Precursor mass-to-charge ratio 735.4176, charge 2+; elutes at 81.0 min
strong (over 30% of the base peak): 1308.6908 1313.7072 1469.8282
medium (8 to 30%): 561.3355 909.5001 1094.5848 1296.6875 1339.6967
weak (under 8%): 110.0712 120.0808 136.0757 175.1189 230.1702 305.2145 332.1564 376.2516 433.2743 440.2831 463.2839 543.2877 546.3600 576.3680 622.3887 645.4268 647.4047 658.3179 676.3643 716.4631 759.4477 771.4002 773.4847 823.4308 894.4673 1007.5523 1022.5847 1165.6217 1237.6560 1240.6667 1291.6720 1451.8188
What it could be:
#1 [TMTpro]-ASLAFDLVSSR, probability 99%
Modified residues: a TMTpro tag on the N-terminus | Monoisotopic mass: 1468.8210 Da | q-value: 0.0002 | Observed mass: 1468.821 Da | Order not fixed by the main ion series: V8-S10
Identified fragments:
175.1189	y1
561.3355	y5
676.3643	y6
823.4308	y7
894.4673	y8
1007.5523	y9
1094.5848	y10
376.2516	b1
463.2839	b2
576.3680	b3
647.4047	b4
909.5001	b6
1022.5847	b7
332.1564	y3-NH3
1469.8282	p
120.0808	immonium F
305.2145	whole tag

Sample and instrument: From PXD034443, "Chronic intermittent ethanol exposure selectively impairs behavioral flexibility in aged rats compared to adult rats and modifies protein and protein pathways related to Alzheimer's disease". The biological material was derived from Rattus norvegicus. Cleaved with trypsin. Instrument of acquisition: Q Exactive HF.